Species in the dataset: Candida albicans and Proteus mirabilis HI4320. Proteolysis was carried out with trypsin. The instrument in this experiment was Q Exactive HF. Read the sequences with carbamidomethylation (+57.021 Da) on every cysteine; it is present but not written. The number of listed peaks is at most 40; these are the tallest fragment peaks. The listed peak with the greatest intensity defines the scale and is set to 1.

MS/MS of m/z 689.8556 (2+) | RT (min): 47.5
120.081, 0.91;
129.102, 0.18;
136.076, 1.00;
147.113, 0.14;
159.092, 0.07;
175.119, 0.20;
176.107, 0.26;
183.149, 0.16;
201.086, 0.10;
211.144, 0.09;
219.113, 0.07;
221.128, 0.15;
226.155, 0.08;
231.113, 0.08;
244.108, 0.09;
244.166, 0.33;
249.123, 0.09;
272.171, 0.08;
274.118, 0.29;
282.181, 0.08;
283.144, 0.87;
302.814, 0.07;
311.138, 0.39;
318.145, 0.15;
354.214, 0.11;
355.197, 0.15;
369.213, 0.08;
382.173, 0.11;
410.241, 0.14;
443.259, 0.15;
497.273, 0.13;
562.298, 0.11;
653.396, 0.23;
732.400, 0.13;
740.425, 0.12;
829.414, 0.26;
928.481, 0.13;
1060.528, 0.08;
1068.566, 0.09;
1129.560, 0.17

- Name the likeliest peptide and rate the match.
  YFAEQSPIAQPK 0.99

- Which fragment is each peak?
  120.081 immonium F
129.102 y1-H2O
136.076 immonium Y
147.113 y1
183.149 internal-PI-CO
201.086 internal-AE
211.144 internal-PI
219.113 internal-FA
226.155 y2-H2O
244.166 y2
282.181 internal-PIA
283.144 a2
311.138 b2
354.214 y3-H2O
355.197 y3-NH3
369.213 internal-SPIA
382.173 b3
410.241 internal-PIAQ
443.259 y4
653.396 y6
740.425 y7
1068.566 y10

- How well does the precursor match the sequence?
  Theoretical m/z 689.8537; mass error +2.7 ppm.

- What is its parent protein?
  Secreted 5'-nucleotidase (PMI0047, B4F2Y3, Proteus mirabilis), residues 522 to 533.

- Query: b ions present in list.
  b2 and b3.

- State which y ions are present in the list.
  y1, y2, y4, y6, y7 and y10.